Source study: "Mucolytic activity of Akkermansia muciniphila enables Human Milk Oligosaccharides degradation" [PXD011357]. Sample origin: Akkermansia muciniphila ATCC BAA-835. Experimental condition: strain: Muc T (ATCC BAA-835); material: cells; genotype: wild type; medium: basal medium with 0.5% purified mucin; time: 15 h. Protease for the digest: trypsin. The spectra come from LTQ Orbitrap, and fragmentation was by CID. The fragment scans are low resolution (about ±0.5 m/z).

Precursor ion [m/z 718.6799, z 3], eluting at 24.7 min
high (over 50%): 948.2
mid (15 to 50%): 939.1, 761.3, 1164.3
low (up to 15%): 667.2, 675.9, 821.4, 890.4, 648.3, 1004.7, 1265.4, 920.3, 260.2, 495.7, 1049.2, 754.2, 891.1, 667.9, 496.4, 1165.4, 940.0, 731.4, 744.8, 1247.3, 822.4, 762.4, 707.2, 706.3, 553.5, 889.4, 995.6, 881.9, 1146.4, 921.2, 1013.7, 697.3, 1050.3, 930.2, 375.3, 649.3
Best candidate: ERFGSEDVEDTKLSADDLK
Match probability: 99%
Alternative assignments: none
Molecular formula: C90H144N24O37; Calculated mass: 2153.0124 Da; Error: +2.5 ppm; Explained intensity: 85%; Bond coverage: 12 of 18; Protein: Pyruvate, phosphate dikinase (Amuc_1974, B2UNS1); Protein's organism: Akkermansia muciniphila; Neutral mass: 2153.018 Da; Residues whose order the peaks leave open: R2-E6, S14-D16
Assigned peaks:
260.2	y_2
375.3	y_3
495.7	y_9(2+)
553.5	y_10(2+)
648.3	y_6
649.3	y_6+i
667.2	y_12(2+)
675.9	y_18(3+)
697.3	b_12(2+)
706.3	b_6
744.8	b_13-H2O(2+)
761.3	y_7
762.4	y_7+i
821.4	b_7
822.4	b_7+i
889.4	y_8
890.4	b_16(2+)
920.3	b_8
921.2	b_8+i
939.1	b_17-H2O(2+)
948.2	b_17(2+)
1004.7	b_18(2+)
1049.2	b_9
1050.3	b_9+i
1146.4	b_10-H2O
1164.3	b_10
1165.4	b_10+i
1265.4	b_11